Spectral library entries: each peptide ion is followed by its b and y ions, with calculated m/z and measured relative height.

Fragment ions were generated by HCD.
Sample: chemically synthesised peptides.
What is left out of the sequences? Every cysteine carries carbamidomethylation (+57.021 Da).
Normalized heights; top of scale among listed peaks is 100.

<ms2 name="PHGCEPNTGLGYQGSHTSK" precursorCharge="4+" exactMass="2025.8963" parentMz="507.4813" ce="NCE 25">
<mz>147.113 226.589 234.145 235.119 236.629 291.110 292.140 335.193 339.637 359.849 372.685 396.658 412.539 447.182 452.171 454.217 475.693 482.728 482.904 532.235 539.270 559.283 567.781 581.214 616.305 618.304 642.277 675.326 678.266 723.852 744.363 792.309 893.357 907.427 950.378 964.448 965.429</mz>
<intensity>2 2 4 15 2 16 2 6 22 8 10 25 10 22 12 8 7 96 42 4 38 8 100 64 27 68 5 15 2 17 12 21 1 2 8 10 4</intensity>
<label>"y(1)" "b(4)^2" "y(2)" "b(2)" "y(4)^2" "b(5)^2" "b(3)" "y(3)" "b(6)^2" "y(10)^3" "y(7)^2" "b(7)^2" "y(12)^3" "b(8)^2" "b(4)" "y(8)^2" "b(9)^2" "y(9)^2" "y(14)^3" "b(10)^2" "y(10)^2" "y(5)" "y(11)^2" "b(5)" "y(6)" "y(12)^2" "b(12)^2" "y(13)^2" "b(6)" "y(14)^2" "y(7)" "b(7)" "b(8)" "y(8)" "b(9)" "y(9)" "y(18)^2"</label>
</ms2>

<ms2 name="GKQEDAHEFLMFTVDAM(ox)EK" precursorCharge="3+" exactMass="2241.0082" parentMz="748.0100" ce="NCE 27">
<mz>147.113 186.124 383.678 448.199 494.228 521.733 558.252 578.275 609.255 629.289 643.795 708.323 717.330 766.348 767.853 807.371 809.371 842.889 895.390 956.439 964.924 1028.953 1042.459 1087.480 1155.543 1200.564 1286.583 1347.632</mz>
<intensity>15 25 13 44 26 83 7 100 43 12 65 49 32 11 15 8 82 12 9 84 9 25 16 58 23 21 21 11</intensity>
<label>"y(1)" "b(2)" "b(7)^2" "b(8)^2" "y(4)" "b(9)^2" "b(5)" "b(10)^2" "y(5)" "b(6)" "b(11)^2" "y(6)" "b(12)^2" "b(7)" "b(13)^2" "y(13)^2" "y(7)" "y(14)^2" "b(8)" "y(8)" "y(16)^2" "y(17)^2" "b(9)" "y(9)" "b(10)" "y(10)" "b(11)" "y(11)"</label>
</ms2>

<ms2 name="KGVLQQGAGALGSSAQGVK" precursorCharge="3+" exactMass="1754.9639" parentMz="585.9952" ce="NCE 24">
<mz>147.113 303.203 356.211 391.730 420.240 423.738 455.759 502.298 512.301 540.812 589.330 733.384 782.452 839.473 846.468 910.510 974.527</mz>
<intensity>10 5 6 6 13 14 31 4 8 8 13 100 8 21 20 63 7</intensity>
<label>"y(1)" "y(3)" "b(7)^2" "b(8)^2" "b(9)^2" "y(9)^2" "b(10)^2" "y(5)" "b(11)^2" "b(12)^2" "y(6)" "y(8)" "b(8)" "b(9)" "y(9)" "b(10)" "y(11)"</label>
</ms2>

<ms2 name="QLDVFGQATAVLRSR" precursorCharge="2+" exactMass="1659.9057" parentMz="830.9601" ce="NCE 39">
<mz>175.119 242.150 262.151 357.177 418.252 456.245 529.807 603.341 652.875 710.389 766.931 802.489 873.526 1058.607 1205.675</mz>
<intensity>100 43 31 79 8 9 10 22 73 11 9 16 13 26 18</intensity>
<label>"y(1)" "b(2)" "y(2)" "b(3)" "y(3)" "b(4)" "y(10)^2" "y(11)^2" "y(12)^2" "y(13)^2" "y(14)^2" "y(7)" "y(8)" "y(10)" "y(11)"</label>
</ms2>

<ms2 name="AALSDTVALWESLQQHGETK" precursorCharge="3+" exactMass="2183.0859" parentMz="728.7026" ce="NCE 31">
<mz>143.081 147.113 248.160 256.166 286.145 343.198 434.225 458.225 514.262 571.283 671.823 763.884 813.418 827.401 863.942 921.455 940.485 964.971 1021.513 1027.517 1028.541 1156.559 1157.584 1342.639 1455.723 1526.760</mz>
<intensity>100 83 42 50 12 25 48 19 16 54 67 88 50 85 48 51 36 95 41 85 44 65 35 92 33 35</intensity>
<label>"b(2)" "y(1)" "y(2)" "b(3)" "y(5)^2" "b(4)" "y(4)" "b(5)" "y(9)^2" "y(5)" "y(11)^2" "y(13)^2" "y(14)^2" "y(7)" "y(15)^2" "y(16)^2" "y(8)" "y(17)^2" "y(18)^2" "y(9)" "b(10)" "y(10)" "b(11)" "y(11)" "y(12)" "y(13)"</label>
</ms2>